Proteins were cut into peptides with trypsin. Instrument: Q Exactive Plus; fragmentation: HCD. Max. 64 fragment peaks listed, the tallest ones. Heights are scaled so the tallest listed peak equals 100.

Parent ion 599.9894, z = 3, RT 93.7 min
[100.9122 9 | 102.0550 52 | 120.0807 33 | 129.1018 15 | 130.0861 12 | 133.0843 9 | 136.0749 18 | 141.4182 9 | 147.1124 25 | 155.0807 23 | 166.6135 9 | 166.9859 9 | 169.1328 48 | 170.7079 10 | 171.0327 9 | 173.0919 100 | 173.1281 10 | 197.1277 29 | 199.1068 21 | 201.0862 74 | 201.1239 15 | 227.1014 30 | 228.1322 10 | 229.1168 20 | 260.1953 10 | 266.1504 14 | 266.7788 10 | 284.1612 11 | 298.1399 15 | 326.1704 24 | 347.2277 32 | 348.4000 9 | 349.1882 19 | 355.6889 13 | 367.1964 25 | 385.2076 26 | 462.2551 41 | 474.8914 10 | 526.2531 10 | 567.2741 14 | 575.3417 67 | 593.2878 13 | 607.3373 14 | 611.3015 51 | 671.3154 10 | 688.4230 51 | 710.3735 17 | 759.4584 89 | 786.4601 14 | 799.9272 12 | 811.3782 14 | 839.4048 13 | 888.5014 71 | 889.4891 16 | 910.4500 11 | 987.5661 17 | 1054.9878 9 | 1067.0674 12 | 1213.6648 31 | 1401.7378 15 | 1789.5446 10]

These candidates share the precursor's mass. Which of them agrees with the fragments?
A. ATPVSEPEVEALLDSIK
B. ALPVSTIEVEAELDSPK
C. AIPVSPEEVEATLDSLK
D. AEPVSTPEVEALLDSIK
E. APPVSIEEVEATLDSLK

AEPVSTPEVEALLDSIK, choice D.

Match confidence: near certain, 99%
Peak identities:
m/z 102.0550: E immonium
m/z 129.1018: y1-18
m/z 130.0861: y1-17
m/z 147.1124: y1
m/z 169.1328: int PV-28
m/z 173.0919: a2
m/z 173.1281: int SI-28
m/z 197.1277: int PV
m/z 199.1068: int TP
m/z 201.0862: b2
m/z 201.1239: int SI
m/z 227.1014: int EP
m/z 229.1168: int EV
m/z 260.1953: y2
m/z 266.1504: int PVS-18
m/z 284.1612: int PVS
m/z 298.1399: b3
m/z 326.1704: int EPV
m/z 347.2277: y3
m/z 385.2076: int PVST
m/z 462.2551: y4
m/z 526.2531: int PEVEA
m/z 567.2741: b6-18
m/z 575.3417: y5
m/z 607.3373: y11^2
m/z 611.3015: int PVSTPE
m/z 688.4230: y6
m/z 759.4584: y7
m/z 811.3782: b8
m/z 888.5014: y8
m/z 910.4500: b9
m/z 987.5661: y9
m/z 1213.6648: y11
m/z 1401.7378: y13